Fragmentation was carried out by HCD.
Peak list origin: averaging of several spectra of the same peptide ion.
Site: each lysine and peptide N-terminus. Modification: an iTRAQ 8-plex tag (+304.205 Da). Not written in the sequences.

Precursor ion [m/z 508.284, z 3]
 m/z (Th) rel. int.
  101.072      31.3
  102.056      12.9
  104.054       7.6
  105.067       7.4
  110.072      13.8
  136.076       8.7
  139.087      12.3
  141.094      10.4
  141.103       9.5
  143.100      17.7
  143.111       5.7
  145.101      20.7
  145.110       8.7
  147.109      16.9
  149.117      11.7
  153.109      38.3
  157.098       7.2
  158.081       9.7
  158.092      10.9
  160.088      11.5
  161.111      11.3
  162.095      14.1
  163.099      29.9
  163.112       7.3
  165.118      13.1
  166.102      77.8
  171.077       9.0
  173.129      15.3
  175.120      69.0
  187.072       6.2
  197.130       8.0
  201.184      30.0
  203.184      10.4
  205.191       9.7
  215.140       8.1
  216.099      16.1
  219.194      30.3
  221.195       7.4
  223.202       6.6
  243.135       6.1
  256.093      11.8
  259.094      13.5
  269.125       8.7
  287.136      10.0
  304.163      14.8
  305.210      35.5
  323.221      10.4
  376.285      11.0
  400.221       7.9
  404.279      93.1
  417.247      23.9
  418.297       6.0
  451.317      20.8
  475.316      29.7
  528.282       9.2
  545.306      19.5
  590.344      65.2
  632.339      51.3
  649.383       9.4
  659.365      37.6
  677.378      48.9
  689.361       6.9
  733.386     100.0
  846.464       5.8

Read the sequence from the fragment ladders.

Taking the precursor at m/z 508.284 with its charge of 3+, we get a neutral mass of 1521.830 Da.

In the y series, reading runs from the C-terminus and begins at water plus a proton (19.018):
y1 175.120: +156.102 = R
y2 304.163: +129.043 = E
y3 417.247: +113.084 = L/I
y4 545.306: +128.059 = Q
y5 632.339: +87.033 = S
y6 733.386: +101.047 = T
y7 846.464: +113.078 = L/I
From the end of the y ladder to the whole peptide (MH+): 676.37 = a gap consistent with W + W, after taking off the terminal +304.21

b series from the N-terminal end, starting value H+ (1.007):
b1 404.279: +403.272 = V with the terminal +304.21
b2 475.316: +71.037 = A
b3 590.344: +115.028 = D
b4 677.378: +87.034 = S

VADSITSQLER, calculated mass 1521.831 Da, is the peptide that was matched. Telling L from I takes more than these masses.

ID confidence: 99%
Matched peaks: immonium Q (101.07), immonium E (102.06), y1-NH3 (158.09), y1 (175.12), int. AD (187.07), int. IT-H2O (197.13), int. IT (215.14), int. SQ (216.10), int. LE (243.14), y2-NH3 (287.14), y2 (304.16), whole tag (305.21), a1 (376.29), y3-NH3 (400.22), b1 (404.28), y3 (417.25), b2 (475.32), y4-NH3 (528.28), y4 (545.31), b3 (590.34), y5 (632.34), a4 (649.38), b4-H2O (659.37), b4 (677.38), y6 (733.39), y7 (846.46)